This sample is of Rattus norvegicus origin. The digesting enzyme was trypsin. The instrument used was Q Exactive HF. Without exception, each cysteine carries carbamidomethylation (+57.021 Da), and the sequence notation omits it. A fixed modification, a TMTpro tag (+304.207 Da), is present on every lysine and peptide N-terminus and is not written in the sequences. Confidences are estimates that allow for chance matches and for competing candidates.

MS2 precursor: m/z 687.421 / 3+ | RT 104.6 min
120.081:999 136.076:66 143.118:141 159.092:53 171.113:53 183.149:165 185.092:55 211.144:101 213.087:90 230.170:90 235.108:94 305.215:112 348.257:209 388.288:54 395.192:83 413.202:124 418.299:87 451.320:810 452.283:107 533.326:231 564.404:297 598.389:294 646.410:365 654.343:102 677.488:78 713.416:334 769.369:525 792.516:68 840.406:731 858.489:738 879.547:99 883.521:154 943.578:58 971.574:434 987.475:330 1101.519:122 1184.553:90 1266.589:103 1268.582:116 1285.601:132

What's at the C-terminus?
Lysine, written K.

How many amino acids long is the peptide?
A total of 13 residues.

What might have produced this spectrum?
1. LDLPDLPLSDLLK	firm

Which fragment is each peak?
cleaved tag 305.22; internal PLSD 413.20; b_1 418.30; y_1 451.32; b_2 533.33; y_2 564.40; b_3 646.41; y_3 677.49; y_4 792.52; b_5 858.49; y_5 879.55; a_6 943.58; b_6 971.57